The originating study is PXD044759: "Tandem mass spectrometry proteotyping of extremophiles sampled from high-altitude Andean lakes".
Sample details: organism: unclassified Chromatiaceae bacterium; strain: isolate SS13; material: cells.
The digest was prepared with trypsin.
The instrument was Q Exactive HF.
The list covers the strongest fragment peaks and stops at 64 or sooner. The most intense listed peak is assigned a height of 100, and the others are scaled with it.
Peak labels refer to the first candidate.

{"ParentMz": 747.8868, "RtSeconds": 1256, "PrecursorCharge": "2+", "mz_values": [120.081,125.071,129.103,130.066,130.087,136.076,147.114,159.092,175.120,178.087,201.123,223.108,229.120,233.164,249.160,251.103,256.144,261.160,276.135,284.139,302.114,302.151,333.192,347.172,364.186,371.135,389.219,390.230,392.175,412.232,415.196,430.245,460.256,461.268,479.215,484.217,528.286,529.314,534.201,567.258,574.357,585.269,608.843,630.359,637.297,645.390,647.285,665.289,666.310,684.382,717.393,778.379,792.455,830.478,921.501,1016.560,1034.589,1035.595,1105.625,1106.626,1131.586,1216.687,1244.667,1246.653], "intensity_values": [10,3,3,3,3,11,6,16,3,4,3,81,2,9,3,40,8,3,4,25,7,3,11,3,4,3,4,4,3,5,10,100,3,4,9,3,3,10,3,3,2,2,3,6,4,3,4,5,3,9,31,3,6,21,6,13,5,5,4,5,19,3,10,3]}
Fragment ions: [(430.245, "y3"), (223.108, "a2"), (251.103, "b2"), (717.393, "y6"), (284.139, "internal-PW"), (830.478, "y7"), (1131.586, "y9"), (159.092, "Imm-W"), (1016.560, "y8"), (333.192, "y2"), (136.076, "Imm-Y"), (415.196, "internal-IDW"), (1244.667, "y10"), (529.314, "y4"), (479.215, "b4"), (256.144, "internal-PW-CO"), (302.114, "internal-DW"), (147.114, "y1"), (630.359, "y5"), (412.232, "y3-H2O"), (665.289, "b5"), (364.186, "b3"), (637.297, "a5"), (647.285, "b5-H2O"), (129.103, "y1-H2O"), (130.087, "y1-NH3"), (778.379, "b6"), (528.286, "internal-IDWL"), (201.123, "internal-LS"), (229.120, "internal-ID")]
Best hit: SYIDWLSTVPWK (prob. 0.99)
Mods: none
Calculated monoisotopic mass: 1493.7555 Da
Precursor error: +2.4 ppm
Explained intensity: 78%
Bond coverage: 10 of 11
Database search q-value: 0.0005
Order not fixed by the main ion series: S1-Y2